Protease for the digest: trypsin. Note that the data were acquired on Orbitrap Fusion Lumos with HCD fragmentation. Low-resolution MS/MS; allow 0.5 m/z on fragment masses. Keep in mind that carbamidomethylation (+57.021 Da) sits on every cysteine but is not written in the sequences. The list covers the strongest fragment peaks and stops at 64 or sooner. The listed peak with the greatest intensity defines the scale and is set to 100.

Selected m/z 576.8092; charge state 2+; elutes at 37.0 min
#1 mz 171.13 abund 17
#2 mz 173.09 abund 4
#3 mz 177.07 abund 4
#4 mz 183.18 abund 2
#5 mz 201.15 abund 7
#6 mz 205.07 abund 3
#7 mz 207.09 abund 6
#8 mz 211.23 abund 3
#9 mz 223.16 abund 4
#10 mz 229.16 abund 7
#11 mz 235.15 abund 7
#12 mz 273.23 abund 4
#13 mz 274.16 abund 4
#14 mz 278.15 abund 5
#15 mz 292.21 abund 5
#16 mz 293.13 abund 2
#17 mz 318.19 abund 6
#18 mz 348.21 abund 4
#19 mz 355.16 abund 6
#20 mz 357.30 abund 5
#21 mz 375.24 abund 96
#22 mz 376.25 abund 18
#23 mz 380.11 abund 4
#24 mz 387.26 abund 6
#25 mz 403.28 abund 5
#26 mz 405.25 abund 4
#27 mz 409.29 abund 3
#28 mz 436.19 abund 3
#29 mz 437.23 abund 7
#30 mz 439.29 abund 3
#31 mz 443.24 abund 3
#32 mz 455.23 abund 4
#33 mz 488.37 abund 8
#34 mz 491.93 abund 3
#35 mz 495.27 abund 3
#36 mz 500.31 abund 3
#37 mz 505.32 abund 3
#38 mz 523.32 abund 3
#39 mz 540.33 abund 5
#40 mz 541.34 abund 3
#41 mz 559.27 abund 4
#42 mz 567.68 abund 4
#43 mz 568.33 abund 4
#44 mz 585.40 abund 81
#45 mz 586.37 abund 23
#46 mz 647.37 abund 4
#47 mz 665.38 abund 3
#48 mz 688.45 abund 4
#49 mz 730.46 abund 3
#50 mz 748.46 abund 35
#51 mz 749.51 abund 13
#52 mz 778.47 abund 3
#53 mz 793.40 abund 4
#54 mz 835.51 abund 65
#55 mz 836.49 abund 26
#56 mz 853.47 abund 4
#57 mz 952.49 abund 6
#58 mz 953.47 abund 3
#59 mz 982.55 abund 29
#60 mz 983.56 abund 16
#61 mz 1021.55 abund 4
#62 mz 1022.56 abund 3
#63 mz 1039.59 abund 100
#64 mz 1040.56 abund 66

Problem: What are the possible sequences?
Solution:
1. IGFSYPLPMK - 99%

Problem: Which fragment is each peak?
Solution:
- 278.15: y2
- 375.24: y3
- 488.37: y4
- 585.40: y5
- 748.46: y6
- 835.51: y7
- 982.55: y8
- 1039.59: y9
- 171.13: b2
- 318.19: b3
- 405.25: b4
- 665.38: b6
- 778.47: b7
- 357.30: y3-H2O
- 730.46: y6-H2O
- 1021.55: y9-H2O
- 387.26: b4-H2O
- 647.37: b6-H2O
- 540.33: a5
- 376.25: y3 13C
- 586.37: y5 13C
- 749.51: y6 13C
- 836.49: y7 13C
- 983.56: y8 13C
- 1040.56: y9 13C